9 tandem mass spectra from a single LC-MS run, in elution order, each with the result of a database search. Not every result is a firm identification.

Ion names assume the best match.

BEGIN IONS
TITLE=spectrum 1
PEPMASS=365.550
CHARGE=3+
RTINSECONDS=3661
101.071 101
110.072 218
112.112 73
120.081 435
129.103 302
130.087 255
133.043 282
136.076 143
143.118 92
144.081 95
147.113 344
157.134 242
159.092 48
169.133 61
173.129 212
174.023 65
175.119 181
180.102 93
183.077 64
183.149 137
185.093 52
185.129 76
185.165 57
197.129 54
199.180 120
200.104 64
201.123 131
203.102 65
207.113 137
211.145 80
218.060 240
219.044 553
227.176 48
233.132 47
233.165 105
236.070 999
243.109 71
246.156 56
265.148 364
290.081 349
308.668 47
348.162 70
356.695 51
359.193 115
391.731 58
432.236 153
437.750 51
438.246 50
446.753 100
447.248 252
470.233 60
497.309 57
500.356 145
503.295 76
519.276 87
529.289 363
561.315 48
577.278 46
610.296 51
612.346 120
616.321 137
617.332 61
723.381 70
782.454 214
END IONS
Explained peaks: 101.071 [Imm-Q] | 110.072 [Imm-H] | 129.103 [y1-H2O] | 130.087 [y1-NH3] | 147.113 [y1] | 157.134 [a2] | 185.129 [b2] | 391.731 [y7++] | 446.753 [y8-H2O++] | 447.248 [y8-NH3++] | 612.346 [y5] | 782.454 [y7]
Match: LAQGLTH(cam)LGK
How sure: 0.25
Alternatives: IAQGLTH(cam)LGK - 0.10
Leucine and isoleucine cannot be told apart here.

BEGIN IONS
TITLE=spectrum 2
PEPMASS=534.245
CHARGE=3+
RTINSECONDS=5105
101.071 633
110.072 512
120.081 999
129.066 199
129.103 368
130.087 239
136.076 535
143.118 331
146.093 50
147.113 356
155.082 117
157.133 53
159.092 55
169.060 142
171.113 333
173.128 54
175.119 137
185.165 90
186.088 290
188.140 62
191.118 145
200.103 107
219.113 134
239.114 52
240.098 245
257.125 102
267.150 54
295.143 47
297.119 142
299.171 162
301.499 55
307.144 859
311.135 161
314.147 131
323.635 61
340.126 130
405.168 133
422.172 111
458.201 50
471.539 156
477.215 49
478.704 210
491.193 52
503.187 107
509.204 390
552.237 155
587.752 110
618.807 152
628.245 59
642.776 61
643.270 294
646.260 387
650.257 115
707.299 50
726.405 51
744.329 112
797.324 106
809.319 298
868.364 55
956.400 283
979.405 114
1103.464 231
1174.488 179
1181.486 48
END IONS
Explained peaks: 101.071 [Imm-Q] | 110.072 [Imm-H] | 120.081 [Imm-F] | 129.103 [y1-H2O] | 130.087 [y1-NH3] | 136.076 [Imm-Y] | 143.118 [a2] | 147.113 [y1] | 171.113 [b2] | 186.088 [internal-GQ] | 191.118 [internal-AF-CO] | 200.103 [internal-QA] | 219.113 [internal-AF] | 257.125 [internal-QQ] | 267.150 [internal-FF-CO] | 295.143 [internal-FF] | 299.171 [b3] | 307.144 [y2] | 314.147 [internal-GQQ] | 323.635 [y5++] | 340.126 [internal-HSN(deam)] | 405.168 [y6++] | 422.172 [y3] | 478.704 [y7++] | 491.193 [y4-H2O] | 503.187 [internal-YHSN(deam)] | 509.204 [y4] | 552.237 [y8++] | 587.752 [y9++] | 628.245 [y5-H2O] | 642.776 [y10-H2O++] | 643.270 [y10-NH3++] | 646.260 [y5] | 707.299 [y11-NH3++] | 744.329 [y12++] | 809.319 [y6] | 956.400 [y7] | 1103.464 [y8] | 1174.488 [y9]
Match: LGQQAFFYHSN(deam)C(cam)K
How sure: 0.99
Molecular formula: C72H101N19O21S | Backbone bonds with an ion: 12 of 12 | Taxon: Gallus gallus | Residues the ladder does not order: none

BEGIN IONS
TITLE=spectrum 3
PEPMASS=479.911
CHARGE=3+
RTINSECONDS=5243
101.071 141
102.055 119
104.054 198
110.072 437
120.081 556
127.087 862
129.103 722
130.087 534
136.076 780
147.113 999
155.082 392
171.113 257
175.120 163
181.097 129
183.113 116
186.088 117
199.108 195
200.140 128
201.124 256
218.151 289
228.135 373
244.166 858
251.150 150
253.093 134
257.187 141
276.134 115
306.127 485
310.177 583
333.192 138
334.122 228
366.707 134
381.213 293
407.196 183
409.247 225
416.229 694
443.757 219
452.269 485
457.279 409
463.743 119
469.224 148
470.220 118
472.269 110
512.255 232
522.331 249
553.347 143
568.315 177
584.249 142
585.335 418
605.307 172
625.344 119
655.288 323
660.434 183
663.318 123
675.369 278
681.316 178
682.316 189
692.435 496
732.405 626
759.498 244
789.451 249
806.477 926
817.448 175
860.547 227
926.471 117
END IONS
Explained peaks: 104.054 [Imm-M] | 110.072 [Imm-H] | 120.081 [Imm-F] | 129.103 [y1-H2O] | 130.087 [y1-NH3] | 136.076 [Imm-Y] | 147.113 [y1] | 200.140 [y2-H2O] | 201.124 [a2] | 218.151 [y2] | 381.213 [y3] | 407.196 [b6++] | 463.743 [b7++] | 512.255 [y4] | 605.307 [y9++] | 625.344 [y5] | 926.471 [b7]
Match: IDHK(cam)FDLMYAK
How sure: 0.30
Alternatives: LDHK(cam)FDLMYAK - 0.30; IDH(cam)KFDLMYAK - 0.15

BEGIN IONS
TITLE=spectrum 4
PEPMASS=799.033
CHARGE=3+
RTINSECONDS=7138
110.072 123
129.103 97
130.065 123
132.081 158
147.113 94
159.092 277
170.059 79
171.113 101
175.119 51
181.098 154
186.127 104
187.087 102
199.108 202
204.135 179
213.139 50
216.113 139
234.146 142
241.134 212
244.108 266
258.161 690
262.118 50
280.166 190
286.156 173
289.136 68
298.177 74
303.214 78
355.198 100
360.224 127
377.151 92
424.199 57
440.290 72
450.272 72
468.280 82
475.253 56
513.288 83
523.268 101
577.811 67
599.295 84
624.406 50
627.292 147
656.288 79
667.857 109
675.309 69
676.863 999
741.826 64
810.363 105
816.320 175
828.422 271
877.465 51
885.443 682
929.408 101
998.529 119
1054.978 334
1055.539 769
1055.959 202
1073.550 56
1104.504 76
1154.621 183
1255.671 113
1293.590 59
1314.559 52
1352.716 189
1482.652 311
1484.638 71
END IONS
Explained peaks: 110.072 [Imm-H] | 129.103 [y1-H2O] | 147.113 [y1] | 159.092 [Imm-W] | 234.146 [y2] | 258.161 [a2] | 286.156 [b2] | 377.151 [internal-SSMA] | 656.288 [y6] | 675.309 [b13-NH3++] | 741.826 [y14++] | 810.363 [y15++] | 816.320 [y7] | 929.408 [y8] | 1054.978 [y20++] | 1104.504 [y21++] | 1314.559 [y12] | 1482.652 [y14]
Match: WVSSMAIHPAGDNVIC(cam)GSYDSK as its M+1 isotope
How sure: 0.90
Molecular formula: C103H156N28O34S2 | Backbone bonds with an ion: 10 of 21 | Taxon: Gallus gallus | Residues the ladder does not order: S3-I7, P9-A10, G11-V14, G17-D20

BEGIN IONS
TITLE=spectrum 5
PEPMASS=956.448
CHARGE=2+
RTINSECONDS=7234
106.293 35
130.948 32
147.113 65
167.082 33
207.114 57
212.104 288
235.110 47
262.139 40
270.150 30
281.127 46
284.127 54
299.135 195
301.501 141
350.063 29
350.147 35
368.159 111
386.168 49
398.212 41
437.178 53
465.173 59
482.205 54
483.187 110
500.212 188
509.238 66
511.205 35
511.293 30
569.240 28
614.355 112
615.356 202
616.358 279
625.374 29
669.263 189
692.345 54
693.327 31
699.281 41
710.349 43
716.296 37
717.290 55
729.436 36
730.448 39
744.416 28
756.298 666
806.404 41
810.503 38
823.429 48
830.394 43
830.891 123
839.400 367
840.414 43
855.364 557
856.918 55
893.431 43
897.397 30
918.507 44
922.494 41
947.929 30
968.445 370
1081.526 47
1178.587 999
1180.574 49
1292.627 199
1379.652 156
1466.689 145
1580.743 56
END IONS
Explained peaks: 147.113 [y1] | 207.114 [a2] | 212.104 [internal-PN] | 235.110 [b2] | 262.139 [y2] | 299.135 [internal-SPN] | 386.168 [internal-SPNS] | 500.212 [internal-PNSSN] | 509.238 [y4] | 669.263 [y5] | 716.296 [b7-H2O] | 717.290 [b7-NH3] | 756.298 [y6] | 830.394 [y15-H2O++] | 830.891 [y15-NH3++] | 839.400 [y15++] | 855.364 [y7] | 947.929 [parent-NH3++] | 968.445 [y8] | 1081.526 [y9] | 1178.587 [y10] | 1292.627 [y11] | 1379.652 [y12] | 1466.689 [y13] | 1580.743 [y14]
Match: FSPNSSNPIIVSC(cam)GW(kyn)DK
How sure: 0.90
Molecular formula: C83H126N22O28S | Backbone bonds with an ion: 14 of 16 | Residues the ladder does not order: F1-S2, G14-W15

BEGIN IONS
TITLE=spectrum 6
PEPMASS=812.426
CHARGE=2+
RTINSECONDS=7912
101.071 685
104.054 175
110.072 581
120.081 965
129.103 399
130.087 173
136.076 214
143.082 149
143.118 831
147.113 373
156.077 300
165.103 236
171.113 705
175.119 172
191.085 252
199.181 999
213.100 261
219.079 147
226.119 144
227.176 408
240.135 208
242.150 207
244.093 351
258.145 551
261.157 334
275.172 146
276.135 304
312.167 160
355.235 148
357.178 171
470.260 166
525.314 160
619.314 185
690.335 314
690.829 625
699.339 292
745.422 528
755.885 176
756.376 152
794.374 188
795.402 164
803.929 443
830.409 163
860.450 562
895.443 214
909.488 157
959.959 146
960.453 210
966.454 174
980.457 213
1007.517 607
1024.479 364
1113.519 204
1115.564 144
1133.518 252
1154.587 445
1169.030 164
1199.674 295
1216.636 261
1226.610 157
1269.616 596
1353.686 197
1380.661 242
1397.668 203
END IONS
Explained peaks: 101.071 [Imm-Q] | 120.081 [Imm-F] | 129.103 [y1-H2O] | 130.087 [y1-NH3] | 147.113 [y1] | 199.181 [a2] | 227.176 [b2] | 261.157 [y2] | 355.235 [b3] | 357.178 [internal-LQD] | 470.260 [b4] | 690.335 [y11-H2O++] | 690.829 [y11-NH3++] | 699.339 [y11++] | 755.885 [y12++] | 860.450 [y7] | 1007.517 [y8] | 1154.587 [y9] | 1269.616 [y10] | 1397.668 [y11]
Match: LLQDFFNGK(cm)ELNK
How sure: 0.70

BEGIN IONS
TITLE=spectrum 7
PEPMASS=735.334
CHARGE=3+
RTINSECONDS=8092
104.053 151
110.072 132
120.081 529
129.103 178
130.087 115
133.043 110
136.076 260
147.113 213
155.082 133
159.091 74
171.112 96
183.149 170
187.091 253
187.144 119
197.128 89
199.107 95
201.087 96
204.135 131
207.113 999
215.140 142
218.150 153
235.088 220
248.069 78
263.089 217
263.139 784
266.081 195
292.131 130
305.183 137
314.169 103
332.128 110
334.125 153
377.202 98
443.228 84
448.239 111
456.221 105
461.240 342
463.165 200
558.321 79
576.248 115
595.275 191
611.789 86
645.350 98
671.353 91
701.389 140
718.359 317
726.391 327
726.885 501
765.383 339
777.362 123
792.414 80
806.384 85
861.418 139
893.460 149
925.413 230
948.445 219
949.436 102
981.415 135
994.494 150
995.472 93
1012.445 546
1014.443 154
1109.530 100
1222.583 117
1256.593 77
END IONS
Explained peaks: 104.053 [Imm-M] | 129.103 [y1-H2O] | 130.087 [y1-NH3] | 133.043 [Imm-C(cam)] | 136.076 [Imm-Y] | 147.113 [y1] | 263.089 [b2] | 314.169 [internal-AEI] | 332.128 [internal-MAE] | 334.125 [b3] | 377.202 [y3] | 448.239 [y4] | 463.165 [b4] | 576.248 [b5] | 595.275 [y5] | 611.789 [y11++] | 765.383 [y7] | 861.418 [y8-CH4SO] | 925.413 [y8] | 948.445 [y9-CH4SO] | 981.415 [b9] | 1012.445 [y9] | 1222.583 [y11]
Match: MMAEIYANGPISC(cam)GIM(ox)ATEK as its M+1 isotope
How sure: 0.95
Molecular formula: C92H151N23O31S4 | Backbone bonds with an ion: 12 of 19 | Residues the ladder does not order: Y6-G9, P10-I11, G14-I15, T18-E19

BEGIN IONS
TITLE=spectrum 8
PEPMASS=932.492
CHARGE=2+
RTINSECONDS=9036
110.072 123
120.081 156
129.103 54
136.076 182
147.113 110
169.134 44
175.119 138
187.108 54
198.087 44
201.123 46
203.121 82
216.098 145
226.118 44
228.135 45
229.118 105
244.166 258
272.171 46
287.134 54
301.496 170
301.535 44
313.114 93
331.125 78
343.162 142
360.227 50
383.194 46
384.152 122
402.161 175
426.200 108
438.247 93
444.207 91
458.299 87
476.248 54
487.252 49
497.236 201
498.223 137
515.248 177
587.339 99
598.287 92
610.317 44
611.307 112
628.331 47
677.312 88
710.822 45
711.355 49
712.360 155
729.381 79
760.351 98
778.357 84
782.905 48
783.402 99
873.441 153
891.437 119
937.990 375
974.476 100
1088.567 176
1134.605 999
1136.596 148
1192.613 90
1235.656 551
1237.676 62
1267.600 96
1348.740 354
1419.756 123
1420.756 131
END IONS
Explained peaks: 129.103 [y1-H2O] | 136.076 [Imm-Y] | 147.113 [y1] | 198.087 [internal-NT-H2O] | 201.123 [a2] | 216.098 [internal-NT] | 229.118 [b2] | 244.166 [y2] | 287.134 [internal-NTA] | 313.114 [internal-DNT-H2O] | 331.125 [internal-DNT] | 343.162 [b3] | 402.161 [internal-DNTA] | 426.200 [b4-H2O] | 444.207 [b4] | 458.299 [y4] | 487.252 [a5] | 497.236 [b5-H2O] | 498.223 [b5-NH3] | 515.248 [b5] | 587.339 [y5] | 610.317 [b6-H2O] | 611.307 [b6-NH3] | 628.331 [b6] | 677.312 [internal-PSSYIE] | 712.360 [b7-NH3] | 729.381 [b7] | 1134.605 [y10] | 1235.656 [y11] | 1348.740 [y12]
Match: LDNTALTPSSYIETLPK as its M+1 isotope
How sure: 0.99
Molecular formula: C83H135N19O29 | Backbone bonds with an ion: 10 of 16 | Residues the ladder does not order: L1-D2, P8-I12, T14-L15

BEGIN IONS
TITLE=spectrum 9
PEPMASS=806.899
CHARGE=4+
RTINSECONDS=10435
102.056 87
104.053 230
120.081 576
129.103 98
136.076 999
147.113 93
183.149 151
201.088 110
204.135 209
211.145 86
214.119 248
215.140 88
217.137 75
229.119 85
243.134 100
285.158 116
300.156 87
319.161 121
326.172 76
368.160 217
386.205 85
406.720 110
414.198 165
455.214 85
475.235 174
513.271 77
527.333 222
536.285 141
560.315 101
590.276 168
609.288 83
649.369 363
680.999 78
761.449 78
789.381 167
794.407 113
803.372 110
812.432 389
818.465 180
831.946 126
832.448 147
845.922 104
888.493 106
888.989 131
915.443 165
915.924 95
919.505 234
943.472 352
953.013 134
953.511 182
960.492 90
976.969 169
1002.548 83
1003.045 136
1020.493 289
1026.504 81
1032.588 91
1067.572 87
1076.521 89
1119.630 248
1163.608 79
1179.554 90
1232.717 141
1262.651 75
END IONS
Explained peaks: 102.056 [Imm-E] | 104.053 [Imm-M] | 120.081 [Imm-F] | 129.103 [y1-H2O] | 136.076 [Imm-Y] | 147.113 [y1] | 204.135 [y2] | 300.156 [internal-GLE] | 326.172 [internal-PID] | 406.720 [b7++] | 455.214 [internal-EPID] | 536.285 [b5] | 609.288 [y5] | 649.369 [b6] | 794.407 [y6] | 812.432 [b7] | 943.472 [b8] | 1020.493 [y16++] | 1163.608 [y9]
Match: HGLEVIYMIEPIDEYC(cam)VQQLK(cam)EFEGK
How sure: 0.40

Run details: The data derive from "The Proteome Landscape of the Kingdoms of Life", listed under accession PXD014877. A survey of the proteomes of about 100 taxonomically diverse organisms from all kingdoms of life (bacteria, archaea, protists, fungi, plants, animals), measured with one standardized workflow using a microstructured chromatography column. Eukaryotic digests were split into 8 high-pH reversed-phase fractions, while prokaryotes were measured as single runs. The data are used to compare proteome composition across species and to train peptide property prediction. enzyme=trypsin. Spectra were recorded on Q Exactive using HCD fragmentation.